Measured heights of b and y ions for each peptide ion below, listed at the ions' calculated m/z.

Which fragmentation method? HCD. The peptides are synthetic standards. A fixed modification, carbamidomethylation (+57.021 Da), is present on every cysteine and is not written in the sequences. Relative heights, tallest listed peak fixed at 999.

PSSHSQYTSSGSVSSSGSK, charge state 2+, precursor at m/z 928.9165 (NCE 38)
147.113 : 250 <y1>
234.145 : 410 <y2>
291.166 : 340 <y3>
378.198 : 569 <y4>
409.183 : 440 <b4>
465.230 : 539 <y5>
496.215 : 250 <b5>
552.262 : 999 <y6>
624.274 : 100 <b6>
651.331 : 320 <y7>
738.363 : 80 <y8>
787.337 : 270 <b7>
795.384 : 290 <y9>
882.416 : 270 <y10>
969.448 : 500 <y11>
1070.496 : 490 <y12>
1233.559 : 330 <y13>
1448.650 : 240 <y15>

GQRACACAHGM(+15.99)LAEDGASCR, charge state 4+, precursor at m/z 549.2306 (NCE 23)
211.594 : 40 <y3^2>
247.113 : 30 <y4^2>
275.624 : 30 <y5^2>
333.137 : 80 <y6^2>
335.150 : 60 <y2>
397.659 : 30 <y7^2>
406.164 : 120 <b11^3>
422.182 : 420 <y3>
443.858 : 100 <b12^3>
467.538 : 120 <b13^3>
493.219 : 110 <y4>
510.552 : 60 <b14^3>
550.240 : 240 <y5>
567.901 : 40 <b16^3>
608.742 : 290 <b11^2>
665.267 : 999 <y6>
700.803 : 519 <b13^2>
765.324 : 270 <b14^2>
794.310 : 220 <y7>
822.837 : 110 <b15^2>
851.348 : 190 <b16^2>
886.867 : 20 <b17^2>

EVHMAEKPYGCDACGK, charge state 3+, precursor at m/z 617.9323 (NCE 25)
147.113 : 91 <y1>
229.118 : 91 <b2>
366.177 : 454 <b3>
435.202 : 182 <y4>
497.218 : 91 <b4>
514.202 : 636 <y9^2>
578.250 : 91 <y10^2>
642.771 : 91 <y11^2>
678.290 : 545 <y12^2>
697.297 : 91 <b6>
743.810 : 999 <y13^2>
744.816 : 454 <b13^2>
767.281 : 182 <y7>
812.339 : 363 <y14^2>
1027.397 : 273 <y9>